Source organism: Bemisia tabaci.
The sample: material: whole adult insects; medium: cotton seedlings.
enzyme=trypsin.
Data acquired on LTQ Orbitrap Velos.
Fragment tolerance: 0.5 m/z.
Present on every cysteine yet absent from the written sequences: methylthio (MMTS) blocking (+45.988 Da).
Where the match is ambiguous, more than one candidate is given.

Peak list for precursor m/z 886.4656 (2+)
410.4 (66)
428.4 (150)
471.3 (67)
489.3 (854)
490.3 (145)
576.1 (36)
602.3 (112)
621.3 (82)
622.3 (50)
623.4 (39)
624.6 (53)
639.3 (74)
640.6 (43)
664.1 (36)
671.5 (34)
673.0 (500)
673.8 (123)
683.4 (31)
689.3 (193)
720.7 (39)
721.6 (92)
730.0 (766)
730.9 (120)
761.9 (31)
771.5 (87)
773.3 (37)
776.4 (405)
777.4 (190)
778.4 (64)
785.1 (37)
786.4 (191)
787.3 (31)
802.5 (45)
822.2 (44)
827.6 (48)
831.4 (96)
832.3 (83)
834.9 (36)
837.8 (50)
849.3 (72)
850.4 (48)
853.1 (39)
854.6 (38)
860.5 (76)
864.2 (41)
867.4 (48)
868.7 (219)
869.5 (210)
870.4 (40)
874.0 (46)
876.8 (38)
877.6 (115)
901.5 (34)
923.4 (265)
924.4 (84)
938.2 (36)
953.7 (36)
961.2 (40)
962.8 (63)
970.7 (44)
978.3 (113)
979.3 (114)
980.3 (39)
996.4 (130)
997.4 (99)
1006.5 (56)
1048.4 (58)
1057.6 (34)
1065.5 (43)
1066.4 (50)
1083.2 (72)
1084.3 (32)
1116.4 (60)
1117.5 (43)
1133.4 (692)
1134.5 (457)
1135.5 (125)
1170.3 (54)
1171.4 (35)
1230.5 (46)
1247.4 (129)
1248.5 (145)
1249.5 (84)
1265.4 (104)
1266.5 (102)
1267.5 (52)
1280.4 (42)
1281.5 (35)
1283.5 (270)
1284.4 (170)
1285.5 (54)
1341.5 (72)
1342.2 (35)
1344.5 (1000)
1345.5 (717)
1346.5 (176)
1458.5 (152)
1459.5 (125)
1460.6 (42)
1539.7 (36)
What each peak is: 489.3 -> y5; 490.3 -> y5 M+1; 602.3 -> y6; 621.3 -> b6-18; 639.3 -> b6; 673.0 -> y13^2; 689.3 -> y7; 730.0 -> y14^2; 776.4 -> y8; 777.4 -> y8 M+1; 786.4 -> y15^2; 831.4 -> b8-18; 849.3 -> b8; 850.4 -> b8 M+1; 877.6 -> p-18^2; 923.4 -> y9; 924.4 -> y9 M+1; 978.3 -> b9-18; 979.3 -> b9-17; 980.3 -> b9-17 M+1; 996.4 -> b9; 997.4 -> b9 M+1; 1065.5 -> b10-18; 1066.4 -> b10-17; 1116.4 -> y11-17; 1117.5 -> y11-17 M+1; 1133.4 -> y11; 1134.5 -> y11 M+1; 1170.3 -> b11; 1171.4 -> b11 M+1; 1230.5 -> y12-17; 1247.4 -> y12; 1265.4 -> b12-18; 1283.5 -> b12; 1284.4 -> b12 M+1; 1344.5 -> y13; 1345.5 -> y13 M+1; 1458.5 -> y14; 1459.5 -> y14 M+1
Suggested sequence: EAINPNPLFSSLPSASK, confident
Molecular formula: C79H126N20O26 | Error: +0.8 ppm | Matched intensity: 70% | Cleavages seen: 10 of 16 | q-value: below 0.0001 | Source protein: PDZ and LIM domain protein Zasp (BEMITA_LOCUS6329, A0A9P0CF36) | Protein positions: 526-542 | Protein's organism: Bemisia tabaci | Neutral mass: 1770.917 Da | Residues whose order the peaks leave open: E1-A2, P7-L8, P13-K17